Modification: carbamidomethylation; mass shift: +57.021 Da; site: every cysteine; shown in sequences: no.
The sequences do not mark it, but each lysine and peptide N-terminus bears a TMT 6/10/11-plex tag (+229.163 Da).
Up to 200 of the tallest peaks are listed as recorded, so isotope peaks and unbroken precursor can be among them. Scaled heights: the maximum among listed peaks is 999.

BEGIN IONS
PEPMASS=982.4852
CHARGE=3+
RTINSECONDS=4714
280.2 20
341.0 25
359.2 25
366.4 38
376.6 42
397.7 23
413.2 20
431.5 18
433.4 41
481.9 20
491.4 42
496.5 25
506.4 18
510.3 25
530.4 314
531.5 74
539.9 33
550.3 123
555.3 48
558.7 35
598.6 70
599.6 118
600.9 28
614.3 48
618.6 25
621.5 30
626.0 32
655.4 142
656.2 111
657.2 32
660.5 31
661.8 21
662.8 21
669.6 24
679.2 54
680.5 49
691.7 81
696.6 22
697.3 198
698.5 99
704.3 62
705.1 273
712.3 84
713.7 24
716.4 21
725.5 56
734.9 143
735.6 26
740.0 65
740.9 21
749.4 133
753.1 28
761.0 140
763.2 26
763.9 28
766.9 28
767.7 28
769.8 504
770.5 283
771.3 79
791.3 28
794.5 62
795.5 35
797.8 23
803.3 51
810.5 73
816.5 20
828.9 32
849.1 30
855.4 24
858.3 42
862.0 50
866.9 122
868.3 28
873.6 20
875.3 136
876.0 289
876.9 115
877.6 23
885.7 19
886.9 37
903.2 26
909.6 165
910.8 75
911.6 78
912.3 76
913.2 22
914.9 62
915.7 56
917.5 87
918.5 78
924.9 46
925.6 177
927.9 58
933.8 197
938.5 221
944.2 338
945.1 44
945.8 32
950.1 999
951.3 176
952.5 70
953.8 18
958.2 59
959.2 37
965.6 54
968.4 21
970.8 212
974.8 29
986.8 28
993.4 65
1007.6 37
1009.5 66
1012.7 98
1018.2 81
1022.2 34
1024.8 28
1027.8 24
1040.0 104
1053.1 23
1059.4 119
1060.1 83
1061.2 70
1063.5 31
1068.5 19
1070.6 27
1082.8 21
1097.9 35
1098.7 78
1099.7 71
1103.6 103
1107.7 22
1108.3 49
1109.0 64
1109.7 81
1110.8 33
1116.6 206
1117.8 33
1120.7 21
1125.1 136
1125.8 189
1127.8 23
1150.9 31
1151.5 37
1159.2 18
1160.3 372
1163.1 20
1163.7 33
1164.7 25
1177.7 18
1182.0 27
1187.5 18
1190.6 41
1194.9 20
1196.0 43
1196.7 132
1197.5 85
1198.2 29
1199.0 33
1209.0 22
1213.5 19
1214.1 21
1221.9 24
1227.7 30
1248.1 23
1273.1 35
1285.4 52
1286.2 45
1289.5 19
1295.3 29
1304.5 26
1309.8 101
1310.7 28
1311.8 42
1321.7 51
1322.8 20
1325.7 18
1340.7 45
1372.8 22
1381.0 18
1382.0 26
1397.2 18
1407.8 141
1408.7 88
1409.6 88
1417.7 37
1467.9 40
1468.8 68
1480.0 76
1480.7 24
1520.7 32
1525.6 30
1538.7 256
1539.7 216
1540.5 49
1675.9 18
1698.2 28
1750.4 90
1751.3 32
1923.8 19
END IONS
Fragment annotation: 433.4: y2 | 530.4: y3 | 697.3: y4 | 810.5: y5 | 1012.7: y7 | 1196.7: y9 | 1407.8: y11 | 794.5: b5 | 909.6: b6 | 1467.9: b12 | 1538.7: b13 | 769.8: b13++ | 1018.2: b18++ | 1125.1: b20++ | 1098.7: y9-H3PO4 | 1309.8: y11-H3PO4 | 655.4: y11-H3PO4++ | 1381.0: y12-H3PO4 | 761.0: b13-H2O++ | 950.1: precursor-H3PO4+++ | 531.5: y3 isotope | 698.5: y4 isotope | 795.5: b5 isotope | 910.8: b6 isotope | 1197.5: y9 isotope | 1408.7: y11 isotope | 1539.7: b13 isotope
Proposed sequence: EHANIDAQSGSQAPNPSTTIS(ph)PGK
Assignment confidence: 0.99
Modified residues: phosphorylation on S21; Formula: C115[13C]8H200N33[15N]2O46P; Calculated monoisotopic mass: 2944.4333 Da; Mass error: +0.1 ppm; Matched intensity: 31%; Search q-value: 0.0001; Taxon: Mus musculus; Precursor neutral mass: 2944.434 Da; Residues the ladder does not order: E1-I5, A7-Q12, P14-N15, P16-S17, G23-K24

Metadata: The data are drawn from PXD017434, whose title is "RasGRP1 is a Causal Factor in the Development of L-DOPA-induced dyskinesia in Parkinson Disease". The biological material was derived from Mus musculus. Recorded for this sample: material: striatum; treatment: L-DOPA; extract: phosphopeptide enrichment (Fe-NTA). Digested with trypsin. Tandem mass spectra were obtained on Orbitrap Fusion by means of CID fragmentation. Fragment tolerance: 0.5 m/z.